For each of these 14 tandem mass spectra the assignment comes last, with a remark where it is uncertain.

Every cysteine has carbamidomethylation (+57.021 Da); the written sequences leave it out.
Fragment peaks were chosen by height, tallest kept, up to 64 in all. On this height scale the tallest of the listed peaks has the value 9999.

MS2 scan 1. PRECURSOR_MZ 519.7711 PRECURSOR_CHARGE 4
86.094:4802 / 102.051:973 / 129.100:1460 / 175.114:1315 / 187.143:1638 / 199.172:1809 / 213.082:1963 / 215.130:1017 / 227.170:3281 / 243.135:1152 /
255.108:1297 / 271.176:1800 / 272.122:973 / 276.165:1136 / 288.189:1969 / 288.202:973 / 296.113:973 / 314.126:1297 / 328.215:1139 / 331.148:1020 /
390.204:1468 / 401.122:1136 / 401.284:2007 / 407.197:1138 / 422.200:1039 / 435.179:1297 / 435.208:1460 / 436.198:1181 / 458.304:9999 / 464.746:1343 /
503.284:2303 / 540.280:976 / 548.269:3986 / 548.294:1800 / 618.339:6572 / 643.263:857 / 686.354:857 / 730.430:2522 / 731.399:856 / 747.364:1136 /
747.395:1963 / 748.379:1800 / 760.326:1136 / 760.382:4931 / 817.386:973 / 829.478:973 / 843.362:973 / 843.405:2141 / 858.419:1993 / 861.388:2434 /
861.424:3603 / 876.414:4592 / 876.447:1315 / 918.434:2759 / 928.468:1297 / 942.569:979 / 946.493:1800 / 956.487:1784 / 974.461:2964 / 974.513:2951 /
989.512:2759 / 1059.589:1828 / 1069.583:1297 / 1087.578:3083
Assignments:
- 288.202: y2 +LR
- 401.284: y3 +L
- 458.304: y4 +G
- 618.339: y5 +C
- 747.395: y6 +E
- 876.414: y7 +E
- 989.512: y8 +L
- 861.424: b7
- 974.513: b8 +L
- 1087.578: b9 +L
- 271.176: y2-NH3
- 858.419: y7-H2O
- 255.108: b2-NH3
- 843.405: b7-H2O
- 422.200: b7-H2O^2
- 956.487: b8-H2O
- 1069.583: b9-H2O
- 407.197: a3
- 946.493: a8
- 1059.589: a9
- 243.135: internal-LE
- 86.094: L/I immonium
Leading candidate: DRYLPDTLLLEECGLLR
Match confidence: high, 99%
Theoretical neutral mass: 2075.0721 Da
Error: -8.1 ppm
Explained intensity: 47%
Bond coverage: 9 of 16
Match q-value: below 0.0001

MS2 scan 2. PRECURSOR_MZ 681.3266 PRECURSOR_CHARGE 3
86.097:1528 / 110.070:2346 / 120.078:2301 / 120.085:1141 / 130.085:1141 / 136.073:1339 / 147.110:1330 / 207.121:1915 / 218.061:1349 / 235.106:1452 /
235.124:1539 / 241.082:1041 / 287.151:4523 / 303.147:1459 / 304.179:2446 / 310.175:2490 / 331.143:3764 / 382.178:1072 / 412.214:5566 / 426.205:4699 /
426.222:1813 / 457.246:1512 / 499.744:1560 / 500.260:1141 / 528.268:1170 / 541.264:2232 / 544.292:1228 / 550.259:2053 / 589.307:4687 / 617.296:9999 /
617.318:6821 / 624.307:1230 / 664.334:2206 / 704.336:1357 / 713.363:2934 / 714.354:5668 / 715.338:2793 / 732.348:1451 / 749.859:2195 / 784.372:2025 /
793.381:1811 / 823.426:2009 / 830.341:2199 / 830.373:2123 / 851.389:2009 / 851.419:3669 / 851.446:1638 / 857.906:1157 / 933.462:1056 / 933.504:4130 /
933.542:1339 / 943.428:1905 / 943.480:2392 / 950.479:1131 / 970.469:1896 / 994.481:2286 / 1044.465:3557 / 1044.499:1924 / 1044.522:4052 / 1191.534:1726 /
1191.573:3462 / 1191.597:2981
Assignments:
- 310.175: y2 +YK
- 457.246: y3 +F
- 715.338: y6 +GNS
- 830.373: y7 +D
- 1044.499: y9 +TL
- 1191.573: y10 +F
- 304.179: b2 +FR
- 617.296: b5 +PSE
- 714.354: b6 +P
- 851.419: b7 +H
- 426.205: b7^2
- 499.744: b8^2 +F
- 550.259: b9^2 +T
- 664.334: b11^2 +LD
- 749.859: b13^2 +GN
- 793.381: b14^2 +S
- 130.085: y1-NH3
- 704.336: y12-H2O^2
- 287.151: b2-NH3
- 541.264: b9-H2O^2
- 784.372: b14-H2O^2
- 857.906: b15-H2O^2
- 589.307: a5
- 823.426: a7
- 235.106: internal-SF
- 86.097: L/I immonium
- 110.070: H immonium
- 120.078: F immonium
- 136.073: Y immonium
Leading candidate: FRPSEPHFTLDGNSFYK
Match confidence: high, 99%
Theoretical neutral mass: 2040.9694 Da
Error: -5.6 ppm
Explained intensity: 52%
Bond coverage: 11 of 16
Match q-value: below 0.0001

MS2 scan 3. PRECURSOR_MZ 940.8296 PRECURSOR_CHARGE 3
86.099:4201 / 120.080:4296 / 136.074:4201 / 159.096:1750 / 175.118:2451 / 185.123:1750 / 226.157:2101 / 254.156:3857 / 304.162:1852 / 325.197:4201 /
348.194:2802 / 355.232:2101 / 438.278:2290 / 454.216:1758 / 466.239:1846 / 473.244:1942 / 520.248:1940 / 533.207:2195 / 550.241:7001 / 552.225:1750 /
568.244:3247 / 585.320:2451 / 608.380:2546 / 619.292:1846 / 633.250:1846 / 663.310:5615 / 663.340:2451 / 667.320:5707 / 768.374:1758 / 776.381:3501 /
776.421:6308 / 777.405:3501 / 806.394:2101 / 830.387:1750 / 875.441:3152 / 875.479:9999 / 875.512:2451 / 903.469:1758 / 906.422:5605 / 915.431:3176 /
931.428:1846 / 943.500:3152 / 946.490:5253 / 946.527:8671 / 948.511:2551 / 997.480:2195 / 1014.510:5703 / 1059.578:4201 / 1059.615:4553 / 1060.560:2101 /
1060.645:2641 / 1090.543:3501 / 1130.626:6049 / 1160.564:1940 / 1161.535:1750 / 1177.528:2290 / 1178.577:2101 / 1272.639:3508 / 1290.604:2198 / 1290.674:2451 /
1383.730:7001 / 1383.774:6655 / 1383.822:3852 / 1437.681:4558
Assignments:
- 175.118: y1 +R
- 550.241: y4 +CNT
- 776.421: y6 +IL
- 875.479: y7 +V
- 946.527: y8 +A
- 1059.615: y9 +L
- 1130.626: y10 +A
- 1383.774: y13 +PGV
- 348.194: b3 +VFT
- 915.431: b9
- 1014.510: b10 +V
- 533.207: y4-NH3
- 997.480: b10-NH3
- 1272.639: b12-H2O
- 355.232: internal-VALA
- 86.099: L/I immonium
- 120.080: F immonium
- 136.074: Y immonium
Leading candidate: VFTPGQGNNVYIFPGVALAVILCNTR
Match confidence: fairly high, 90%
Theoretical neutral mass: 2819.4793 Da
Error: -4.4 ppm
Explained intensity: 40%
Bond coverage: 11 of 25
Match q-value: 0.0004

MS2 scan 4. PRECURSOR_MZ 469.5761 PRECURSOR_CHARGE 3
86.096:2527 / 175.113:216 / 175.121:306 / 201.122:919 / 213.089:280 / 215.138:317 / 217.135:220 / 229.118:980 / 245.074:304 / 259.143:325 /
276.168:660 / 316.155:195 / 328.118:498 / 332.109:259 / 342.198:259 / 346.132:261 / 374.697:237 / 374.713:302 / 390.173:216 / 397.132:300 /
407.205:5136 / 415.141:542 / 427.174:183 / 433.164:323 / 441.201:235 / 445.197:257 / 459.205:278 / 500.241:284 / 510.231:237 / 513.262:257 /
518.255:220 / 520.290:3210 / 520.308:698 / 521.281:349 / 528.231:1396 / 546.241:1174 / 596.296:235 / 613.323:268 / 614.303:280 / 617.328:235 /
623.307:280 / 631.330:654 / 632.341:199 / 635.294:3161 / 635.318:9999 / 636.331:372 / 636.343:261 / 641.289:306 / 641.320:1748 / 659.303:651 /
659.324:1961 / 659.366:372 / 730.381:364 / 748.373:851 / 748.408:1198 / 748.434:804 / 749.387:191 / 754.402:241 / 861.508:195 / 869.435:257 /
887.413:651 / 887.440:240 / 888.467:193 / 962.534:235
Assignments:
- 175.121: y1 +R
- 276.168: y2 +T
- 407.205: y3 +M
- 520.290: y4 +I
- 635.318: y5 +D
- 748.408: y6 +I
- 962.534: y8 +TL
- 201.122: b2 +LS
- 316.155: b3 +D
- 445.197: b4 +E
- 546.241: b5 +T
- 659.324: b6 +L
- 887.440: b8 +ID
- 259.143: y2-NH3
- 730.381: y6-H2O
- 427.174: b4-H2O
- 528.231: b5-H2O
- 641.320: b6-H2O
- 754.402: b7-H2O
- 869.435: b8-H2O
- 631.330: a6
- 215.138: internal-TL
- 229.118: internal-ID
- 332.109: internal-SDE
- 86.096: L/I immonium
Leading candidate: LSDETLIDIMTR
Match confidence: high, 99%
Theoretical neutral mass: 1405.7123 Da
Error: -4.1 ppm
Explained intensity: 68%
Bond coverage: 10 of 11
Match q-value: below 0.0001

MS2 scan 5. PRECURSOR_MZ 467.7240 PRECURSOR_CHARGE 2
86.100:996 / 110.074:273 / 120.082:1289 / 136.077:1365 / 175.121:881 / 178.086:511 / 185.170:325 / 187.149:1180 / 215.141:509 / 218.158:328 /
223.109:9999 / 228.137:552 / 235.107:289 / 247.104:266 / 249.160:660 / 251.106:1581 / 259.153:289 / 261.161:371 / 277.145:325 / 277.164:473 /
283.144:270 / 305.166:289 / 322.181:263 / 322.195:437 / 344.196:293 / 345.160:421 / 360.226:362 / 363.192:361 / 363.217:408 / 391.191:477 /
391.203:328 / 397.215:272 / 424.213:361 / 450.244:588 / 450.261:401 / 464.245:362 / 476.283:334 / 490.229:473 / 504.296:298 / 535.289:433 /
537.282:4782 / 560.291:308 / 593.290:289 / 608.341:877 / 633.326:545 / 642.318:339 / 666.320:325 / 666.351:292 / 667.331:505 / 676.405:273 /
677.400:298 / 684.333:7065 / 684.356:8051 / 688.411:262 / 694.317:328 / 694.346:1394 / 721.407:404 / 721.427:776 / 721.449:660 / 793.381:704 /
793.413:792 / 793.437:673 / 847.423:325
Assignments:
- 175.121: y1 +R
- 322.195: y2 +F
- 450.244: y3 +Q
- 537.282: y4 +S
- 684.356: y5 +F
- 847.423: y6 +Y
- 424.213: y6^2
- 251.106: b2 +SY
- 305.166: y2-NH3
- 666.351: y5-H2O
- 667.331: y5-NH3
- 223.109: a2
- 120.082: F immonium
- 136.077: Y immonium
Leading candidate: SYFSQFR
Match confidence: high, 99%
Theoretical neutral mass: 933.4345 Da
Error: -1.1 ppm
Explained intensity: 51%
Bond coverage: 6 of 6
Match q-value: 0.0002

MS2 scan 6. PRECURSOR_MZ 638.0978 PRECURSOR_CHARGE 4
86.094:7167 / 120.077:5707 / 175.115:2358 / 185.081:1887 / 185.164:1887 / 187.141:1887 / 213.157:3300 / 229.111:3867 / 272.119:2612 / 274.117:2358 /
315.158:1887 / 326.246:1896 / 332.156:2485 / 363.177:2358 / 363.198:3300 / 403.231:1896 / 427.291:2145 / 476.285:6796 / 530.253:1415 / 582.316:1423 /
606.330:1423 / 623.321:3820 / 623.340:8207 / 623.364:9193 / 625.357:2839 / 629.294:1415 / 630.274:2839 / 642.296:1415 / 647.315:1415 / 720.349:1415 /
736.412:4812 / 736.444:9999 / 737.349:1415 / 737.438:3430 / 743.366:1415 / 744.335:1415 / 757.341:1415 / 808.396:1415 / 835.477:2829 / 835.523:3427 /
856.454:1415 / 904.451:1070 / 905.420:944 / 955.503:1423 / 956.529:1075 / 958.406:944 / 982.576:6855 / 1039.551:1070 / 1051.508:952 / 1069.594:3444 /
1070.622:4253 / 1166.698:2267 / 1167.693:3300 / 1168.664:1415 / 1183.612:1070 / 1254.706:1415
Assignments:
- 363.198: y3 +STR
- 476.285: y4 +L
- 623.340: y5 +F
- 736.444: y6 +I
- 982.576: y8 +FV
- 1069.594: y9 +S
- 213.157: b2 +VL
- 326.246: b3 +I
- 427.291: b4 +T
- 955.503: b9
- 1183.612: b11 +ID
- 606.330: y5-NH3
- 185.164: a2
- 86.094: L/I immonium
Leading candidate: VLITLGDQDIDLSPSFVIFLSTR
Match confidence: high, 99%
Theoretical neutral mass: 2548.3789 Da
Error: -6.6 ppm
Explained intensity: 38%
Bond coverage: 11 of 22
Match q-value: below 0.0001

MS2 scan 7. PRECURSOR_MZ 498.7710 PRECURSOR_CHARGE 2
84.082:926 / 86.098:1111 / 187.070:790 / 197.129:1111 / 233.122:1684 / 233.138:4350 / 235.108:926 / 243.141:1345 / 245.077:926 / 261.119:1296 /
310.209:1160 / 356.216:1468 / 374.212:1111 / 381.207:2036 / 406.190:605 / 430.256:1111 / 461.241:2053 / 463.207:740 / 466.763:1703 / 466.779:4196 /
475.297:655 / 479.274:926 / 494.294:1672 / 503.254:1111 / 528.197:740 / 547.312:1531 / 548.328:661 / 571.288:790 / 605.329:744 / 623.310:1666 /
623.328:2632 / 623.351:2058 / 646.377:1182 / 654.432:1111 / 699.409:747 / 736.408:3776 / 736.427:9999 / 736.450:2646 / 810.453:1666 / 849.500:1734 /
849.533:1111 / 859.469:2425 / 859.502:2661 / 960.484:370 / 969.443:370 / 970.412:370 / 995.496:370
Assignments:
- 381.207: y3 +FSK
- 494.294: y4 +L
- 623.351: y5 +E
- 736.427: y6 +L
- 849.500: y7 +I
- 374.212: b3 +M[Oxidation]IL
- 503.254: b4 +E
- 605.329: y5-H2O
- 197.129: b2-CH4SO
- 699.409: b6-CH4SO
- 466.779: precursor-CH4SO^2
- 356.216: internal-ILE
- 86.098: L/I immonium
Leading candidate: M[Oxidation]ILELFSK
Match confidence: high, 99%
Theoretical neutral mass: 995.5362 Da
Error: -8.7 ppm
Explained intensity: 38%
Bond coverage: 5 of 7
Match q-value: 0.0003

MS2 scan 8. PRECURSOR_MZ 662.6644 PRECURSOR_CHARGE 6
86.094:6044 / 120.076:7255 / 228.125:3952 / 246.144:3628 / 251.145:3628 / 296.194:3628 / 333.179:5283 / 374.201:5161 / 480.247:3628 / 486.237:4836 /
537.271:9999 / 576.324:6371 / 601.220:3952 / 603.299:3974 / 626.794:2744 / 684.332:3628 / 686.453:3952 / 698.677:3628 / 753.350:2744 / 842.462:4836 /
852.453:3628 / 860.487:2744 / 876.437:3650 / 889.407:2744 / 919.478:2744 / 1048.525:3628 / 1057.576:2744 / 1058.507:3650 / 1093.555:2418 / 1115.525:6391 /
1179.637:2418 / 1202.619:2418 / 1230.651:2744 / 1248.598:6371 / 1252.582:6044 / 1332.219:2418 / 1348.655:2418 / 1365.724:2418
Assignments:
- 480.247: y4
- 537.271: y5 +G
- 1058.507: y9
- 1115.525: y10 +G
- 1252.582: y11 +H
- 626.794: y11^2
- 852.453: y15^2
- 1248.598: b11
- 1348.655: y12-NH3
- 86.094: L/I immonium
Leading candidate: LSGDWNPLHIDPNFASLAGFDKPILHGLCTFGFSAR
Match confidence: low, 60%

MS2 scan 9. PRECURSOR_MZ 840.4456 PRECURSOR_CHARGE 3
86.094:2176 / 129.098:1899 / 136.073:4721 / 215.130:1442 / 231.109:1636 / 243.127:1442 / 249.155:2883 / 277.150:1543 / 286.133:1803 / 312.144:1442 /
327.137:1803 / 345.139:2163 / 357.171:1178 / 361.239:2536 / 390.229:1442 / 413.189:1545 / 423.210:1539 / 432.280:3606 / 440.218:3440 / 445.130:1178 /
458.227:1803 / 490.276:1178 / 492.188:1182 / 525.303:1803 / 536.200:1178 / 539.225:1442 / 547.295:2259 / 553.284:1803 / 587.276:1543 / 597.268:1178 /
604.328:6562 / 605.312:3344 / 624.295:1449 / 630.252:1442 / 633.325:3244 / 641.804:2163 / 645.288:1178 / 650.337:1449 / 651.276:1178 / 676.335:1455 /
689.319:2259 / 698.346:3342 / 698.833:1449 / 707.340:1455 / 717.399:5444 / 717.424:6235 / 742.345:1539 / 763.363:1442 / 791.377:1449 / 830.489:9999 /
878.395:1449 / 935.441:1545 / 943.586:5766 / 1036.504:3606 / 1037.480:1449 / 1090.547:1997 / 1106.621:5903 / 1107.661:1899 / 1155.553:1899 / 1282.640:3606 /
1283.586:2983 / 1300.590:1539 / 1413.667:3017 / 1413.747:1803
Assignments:
- 361.239: y3 +TLK
- 432.280: y4 +A
- 604.328: y6 +GD
- 717.424: y7 +I
- 830.489: y8 +I
- 943.586: y9 +L
- 1106.621: y10 +Y
- 633.325: b5
- 791.377: b7 +SA
- 935.441: b9 +SG
- 1036.504: b10 +T
- 1300.590: b12 +YT
- 1413.667: b13 +L
- 707.340: b13^2
- 1283.586: b12-NH3
- 641.804: b12-H2O^2
- 698.346: b13-H2O^2
- 698.833: b13-NH3^2
- 345.139: internal-GDAT
- 86.094: L/I immonium
- 136.073: Y immonium
Leading candidate: KIEFDSASGTYTLYLIIGDATLK
Match confidence: high, 99%
Theoretical neutral mass: 2518.3207 Da
Error: -2.3 ppm
Explained intensity: 49%
Bond coverage: 12 of 22
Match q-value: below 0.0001

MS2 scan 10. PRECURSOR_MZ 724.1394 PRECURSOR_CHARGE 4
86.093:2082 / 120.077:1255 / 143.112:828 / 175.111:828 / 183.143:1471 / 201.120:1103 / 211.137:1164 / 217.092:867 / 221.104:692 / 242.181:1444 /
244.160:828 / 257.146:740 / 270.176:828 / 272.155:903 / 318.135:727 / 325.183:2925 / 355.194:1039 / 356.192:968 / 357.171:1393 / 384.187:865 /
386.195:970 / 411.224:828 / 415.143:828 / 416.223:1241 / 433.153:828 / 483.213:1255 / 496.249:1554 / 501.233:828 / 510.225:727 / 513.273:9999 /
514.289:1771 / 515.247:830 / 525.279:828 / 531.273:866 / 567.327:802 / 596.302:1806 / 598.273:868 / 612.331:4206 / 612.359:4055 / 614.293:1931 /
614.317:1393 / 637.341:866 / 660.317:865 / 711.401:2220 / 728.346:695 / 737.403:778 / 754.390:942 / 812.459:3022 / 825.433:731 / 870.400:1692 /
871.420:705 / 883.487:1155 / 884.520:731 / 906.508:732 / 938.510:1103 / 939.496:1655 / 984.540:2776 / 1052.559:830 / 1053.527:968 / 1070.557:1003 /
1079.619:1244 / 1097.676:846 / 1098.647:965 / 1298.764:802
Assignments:
- 416.223: y4
- 513.273: y5 +P
- 257.146: y5^2
- 612.331: y6 +V
- 711.401: y7 +V
- 812.459: y8 +T
- 883.487: y9 +A
- 984.540: y10 +T
- 386.195: b5
- 501.233: b6 +D
- 614.317: b7 +I
- 938.510: b10 +PIN
- 496.249: y5-NH3
- 1079.619: y11-H2O
- 483.213: b6-H2O
- 596.302: b7-H2O
- 325.183: internal-PIN
- 433.153: internal-SETD
- 86.093: L/I immonium
Leading candidate: VGSAADIPINISETDLSLLTATVVPPSGR
Match confidence: fairly high, 90%
Theoretical neutral mass: 2892.5444 Da
Error: -5.5 ppm
Explained intensity: 47%
Bond coverage: 11 of 28
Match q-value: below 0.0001

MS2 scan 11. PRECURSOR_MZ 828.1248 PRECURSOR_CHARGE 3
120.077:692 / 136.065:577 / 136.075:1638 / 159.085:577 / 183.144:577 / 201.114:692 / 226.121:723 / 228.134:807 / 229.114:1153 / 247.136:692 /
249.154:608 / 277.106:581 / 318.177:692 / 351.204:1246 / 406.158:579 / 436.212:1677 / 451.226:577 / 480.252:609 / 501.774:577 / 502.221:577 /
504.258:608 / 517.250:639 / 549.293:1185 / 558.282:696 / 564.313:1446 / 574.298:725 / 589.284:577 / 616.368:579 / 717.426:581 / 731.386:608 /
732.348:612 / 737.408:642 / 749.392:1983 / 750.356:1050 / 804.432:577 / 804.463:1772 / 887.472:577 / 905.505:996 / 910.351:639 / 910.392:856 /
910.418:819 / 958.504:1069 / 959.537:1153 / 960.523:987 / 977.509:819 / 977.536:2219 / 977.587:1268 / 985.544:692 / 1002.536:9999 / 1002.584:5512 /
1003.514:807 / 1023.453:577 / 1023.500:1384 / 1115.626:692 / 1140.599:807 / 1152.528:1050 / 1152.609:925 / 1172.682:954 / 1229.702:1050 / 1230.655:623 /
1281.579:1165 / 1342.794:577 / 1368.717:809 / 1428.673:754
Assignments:
- 616.368: y6
- 717.426: y7 +T
- 804.463: y8 +S
- 905.505: y9 +T
- 501.774: y10^2 +P
- 1115.626: y11 +I
- 1172.682: y12 +G
- 1229.702: y13 +G
- 1342.794: y14 +L
- 226.121: b2 +QP
- 977.536: b10
- 1140.599: b11 +Y
- 985.544: y10-NH3
- 436.212: b5-NH3
- 549.293: b6-NH3
- 749.392: b8-H2O
- 959.537: b10-H2O
- 960.523: b10-NH3
- 228.134: internal-AVG
- 136.075: Y immonium
Leading candidate: QPAVGINSPLYLGGIPTSTGLSALR
Match confidence: fairly high, 90%
Theoretical neutral mass: 2481.3591 Da
Error: -2.6 ppm
Explained intensity: 31%
Bond coverage: 11 of 24
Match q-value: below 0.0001

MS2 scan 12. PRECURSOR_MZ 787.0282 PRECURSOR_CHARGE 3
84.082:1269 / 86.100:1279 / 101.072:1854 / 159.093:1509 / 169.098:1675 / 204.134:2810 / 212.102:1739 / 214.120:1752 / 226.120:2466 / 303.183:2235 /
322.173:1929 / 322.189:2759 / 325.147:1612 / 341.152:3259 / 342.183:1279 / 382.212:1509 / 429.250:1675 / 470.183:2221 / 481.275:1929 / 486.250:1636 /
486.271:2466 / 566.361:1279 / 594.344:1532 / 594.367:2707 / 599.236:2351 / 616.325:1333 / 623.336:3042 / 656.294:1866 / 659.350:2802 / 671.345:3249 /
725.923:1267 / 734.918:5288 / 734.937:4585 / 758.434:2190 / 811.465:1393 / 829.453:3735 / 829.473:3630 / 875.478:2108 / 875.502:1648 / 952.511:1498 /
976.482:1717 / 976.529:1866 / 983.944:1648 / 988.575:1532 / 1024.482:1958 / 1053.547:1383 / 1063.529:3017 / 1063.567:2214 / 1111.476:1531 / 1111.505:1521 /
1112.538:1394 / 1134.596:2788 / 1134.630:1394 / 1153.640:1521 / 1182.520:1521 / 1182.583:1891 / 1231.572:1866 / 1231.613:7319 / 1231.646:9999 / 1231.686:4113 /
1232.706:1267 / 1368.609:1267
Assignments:
- 204.134: y2 +GK
- 429.250: y4 +PQ
- 486.271: y5 +G
- 623.336: y6 +H
- 1024.482: y10
- 1111.505: y11 +S
- 1368.609: y13 +WA
- 983.944: y18^2
- 322.173: b3 +[Gln->pyro-Glu]-QLP
- 84.082: K-NH3 immonium
- 101.072: Q immonium
- 159.093: W immonium
Leading candidate: [Gln->pyro-Glu]-QLPAPQDEEWASSDAQHGPQGK
Match confidence: fairly high, 90%
Theoretical neutral mass: 2358.0513 Da
Error: +4.9 ppm
Explained intensity: 16%
Bond coverage: 9 of 21
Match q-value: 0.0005

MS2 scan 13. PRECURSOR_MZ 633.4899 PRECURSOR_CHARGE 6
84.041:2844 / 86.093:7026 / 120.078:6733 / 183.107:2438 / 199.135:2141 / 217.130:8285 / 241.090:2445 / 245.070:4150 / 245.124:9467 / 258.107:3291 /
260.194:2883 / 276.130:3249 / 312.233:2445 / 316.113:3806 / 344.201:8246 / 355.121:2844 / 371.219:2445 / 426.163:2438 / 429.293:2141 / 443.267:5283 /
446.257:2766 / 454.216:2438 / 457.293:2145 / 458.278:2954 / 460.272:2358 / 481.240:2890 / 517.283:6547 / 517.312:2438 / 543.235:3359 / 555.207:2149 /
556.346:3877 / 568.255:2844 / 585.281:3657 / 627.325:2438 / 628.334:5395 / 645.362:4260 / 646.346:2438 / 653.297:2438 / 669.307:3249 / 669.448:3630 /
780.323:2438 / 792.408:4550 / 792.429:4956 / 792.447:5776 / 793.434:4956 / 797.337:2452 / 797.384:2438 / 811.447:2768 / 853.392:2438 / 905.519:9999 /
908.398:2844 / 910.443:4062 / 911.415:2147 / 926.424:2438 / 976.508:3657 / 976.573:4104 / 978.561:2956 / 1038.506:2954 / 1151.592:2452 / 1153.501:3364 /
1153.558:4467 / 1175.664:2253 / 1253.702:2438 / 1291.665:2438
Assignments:
- 260.194: y2 +LK
- 446.257: y4 +GE
- 645.362: y6 +QA
- 792.429: y7 +F
- 905.519: y8 +L
- 1175.664: y11 +AQA
- 1151.592: y32^3
- 344.201: b3 +MLV
- 443.267: b4 +V
- 556.346: b5 +L
- 669.448: b6 +L
- 1253.702: b11
- 628.334: y6-NH3
- 258.107: internal-AGE
- 316.113: internal-DEA
- 793.434: y7 13C
Leading candidate: MLVVLLQANRDPDAGIDEAQVEQDAQALFQAGELK
Match confidence: fairly high, 90%
Theoretical neutral mass: 3794.9149 Da
Error: -5.0 ppm
Explained intensity: 30%
Bond coverage: 11 of 34
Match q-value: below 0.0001

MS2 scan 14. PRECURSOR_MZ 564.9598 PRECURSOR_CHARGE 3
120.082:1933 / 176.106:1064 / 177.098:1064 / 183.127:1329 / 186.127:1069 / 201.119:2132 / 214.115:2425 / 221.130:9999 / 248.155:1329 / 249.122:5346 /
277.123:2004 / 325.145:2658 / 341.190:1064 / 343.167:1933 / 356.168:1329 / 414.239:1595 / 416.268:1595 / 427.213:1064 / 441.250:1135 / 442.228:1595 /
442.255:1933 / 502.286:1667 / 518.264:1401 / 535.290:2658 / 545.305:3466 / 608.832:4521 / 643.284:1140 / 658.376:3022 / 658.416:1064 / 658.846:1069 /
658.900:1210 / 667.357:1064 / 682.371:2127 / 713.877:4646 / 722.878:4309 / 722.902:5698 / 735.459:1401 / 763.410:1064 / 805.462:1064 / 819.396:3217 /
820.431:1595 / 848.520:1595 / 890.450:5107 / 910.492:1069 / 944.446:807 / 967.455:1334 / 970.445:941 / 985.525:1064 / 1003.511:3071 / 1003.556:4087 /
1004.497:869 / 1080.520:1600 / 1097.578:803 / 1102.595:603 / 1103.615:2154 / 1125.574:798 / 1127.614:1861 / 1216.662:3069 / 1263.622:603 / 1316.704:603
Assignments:
- 535.290: y4
- 890.450: y7 +AHF
- 1003.556: y8 +L
- 1102.595: y9 +V
- 1216.662: y10 +N
- 608.832: y10^2
- 722.878: y12^2 +EV
- 249.122: b2 +TF
- 518.264: y4-NH3
- 985.525: y8-H2O
- 713.877: y12-H2O^2
- 221.130: a2
- 442.228: internal-EVNV
- 120.082: F immonium
Leading candidate: TFEVNVLAHFWTTK
Match confidence: fairly high, 90%
Theoretical neutral mass: 1691.8671 Da
Error: -5.6 ppm
Explained intensity: 40%
Bond coverage: 6 of 13
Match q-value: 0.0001

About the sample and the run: The sample was obtained from Homo sapiens. The digesting enzyme was trypsin. Acquired on TripleTOF 5600.